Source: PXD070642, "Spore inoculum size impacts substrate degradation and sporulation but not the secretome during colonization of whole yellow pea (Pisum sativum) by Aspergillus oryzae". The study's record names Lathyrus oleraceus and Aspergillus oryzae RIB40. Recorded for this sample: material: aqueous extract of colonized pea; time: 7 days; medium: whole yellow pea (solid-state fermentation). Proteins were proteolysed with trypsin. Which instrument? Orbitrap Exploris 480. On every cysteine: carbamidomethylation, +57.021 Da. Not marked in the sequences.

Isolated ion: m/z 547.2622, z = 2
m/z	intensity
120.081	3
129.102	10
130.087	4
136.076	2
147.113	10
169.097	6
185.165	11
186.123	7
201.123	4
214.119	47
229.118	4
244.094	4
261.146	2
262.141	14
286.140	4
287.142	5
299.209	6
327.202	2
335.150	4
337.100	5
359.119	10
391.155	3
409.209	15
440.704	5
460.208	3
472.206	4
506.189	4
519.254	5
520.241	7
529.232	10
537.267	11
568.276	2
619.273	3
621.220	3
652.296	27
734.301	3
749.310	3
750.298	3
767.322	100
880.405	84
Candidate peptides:
1. GGVIDDQFDK - 99%
PTMs: none
Chemical formula: C47H72N12O18
Theoretical neutral mass: 1092.5088 Da
Matched intensity: 85%
Bond coverage: 7 of 9
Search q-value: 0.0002
Organism: Aspergillus oryzae
Observed mass: 1092.510 Da
Peaks accounted for:
120.081	3	F immonium
129.102	10	y(1)-18
130.087	4	y(1)-17
136.076	2	?
147.113	10	y(1)
169.097	6	?
185.165	11	?
186.123	7	a(3)
201.123	4	int ID-28
214.119	47	b(3)
229.118	4	int ID
244.094	4	int DQ
261.146	2	?
262.141	14	y(2)
286.140	4	?
287.142	5	?
299.209	6	a(4)
327.202	2	b(4)
335.150	4	?
337.100	5	?
359.119	10	int DDQ
391.155	3	?
409.209	15	y(3)
440.704	5	y(7)^2
460.208	3	?
472.206	4	int IDDQ
506.189	4	int DDQF
519.254	5	y(4)-18
520.241	7	y(4)-17
529.232	10	?
537.267	11	y(4)
568.276	2	?
619.273	3	?
621.220	3	?
652.296	27	y(5)
734.301	3	?
749.310	3	y(6)-18
750.298	3	y(6)-17
767.322	100	y(6)
880.405	84	y(7)